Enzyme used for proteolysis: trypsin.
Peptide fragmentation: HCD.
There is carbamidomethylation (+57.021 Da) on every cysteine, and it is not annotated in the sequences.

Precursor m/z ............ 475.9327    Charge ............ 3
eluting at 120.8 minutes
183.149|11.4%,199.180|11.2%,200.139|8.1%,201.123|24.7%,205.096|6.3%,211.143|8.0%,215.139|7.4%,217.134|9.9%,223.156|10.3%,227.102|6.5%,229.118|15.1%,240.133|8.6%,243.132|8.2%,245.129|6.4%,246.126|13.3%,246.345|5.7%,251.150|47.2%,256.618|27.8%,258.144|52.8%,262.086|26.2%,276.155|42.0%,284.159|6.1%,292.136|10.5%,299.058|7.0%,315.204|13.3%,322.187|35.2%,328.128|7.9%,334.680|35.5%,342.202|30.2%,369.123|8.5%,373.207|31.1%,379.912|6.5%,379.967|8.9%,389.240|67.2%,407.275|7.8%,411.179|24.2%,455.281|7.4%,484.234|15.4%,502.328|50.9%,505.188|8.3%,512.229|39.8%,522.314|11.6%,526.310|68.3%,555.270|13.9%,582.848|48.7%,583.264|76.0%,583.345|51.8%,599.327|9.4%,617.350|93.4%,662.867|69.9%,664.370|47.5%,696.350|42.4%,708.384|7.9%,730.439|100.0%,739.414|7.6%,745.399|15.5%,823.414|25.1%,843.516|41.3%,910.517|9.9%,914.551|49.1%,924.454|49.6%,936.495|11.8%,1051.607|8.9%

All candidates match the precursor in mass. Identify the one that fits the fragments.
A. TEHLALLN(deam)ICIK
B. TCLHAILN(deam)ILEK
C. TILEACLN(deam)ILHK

Select B (TCLHAILN(deam)ILEK). Matched b and y ions stand at 1 for A, 18 for B and 2 for C.

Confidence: 0.99
Explained peaks: LN(deam)-CO internal 201.12, LE-CO internal 215.14, LH-CO internal 223.16, LN(deam) internal 229.12, LE internal 243.13, LH internal 251.15, b4++ 256.62, y2-H2O 258.14, b2 262.09, y2 276.16, b5++ 292.14, LHA internal 322.19, ILN(deam) internal 342.20, y3 389.24, CLH internal 411.18, a4 484.23, y4 502.33, b4 512.23, y9++ 526.31, a5 555.27, y10++ 582.85, b5 583.26, y10++ isotope 583.35, y5 617.35, y11++ 662.87, b6 696.35, y6 730.44, y7 843.52, y8 914.55, b8 924.45, y9 1051.61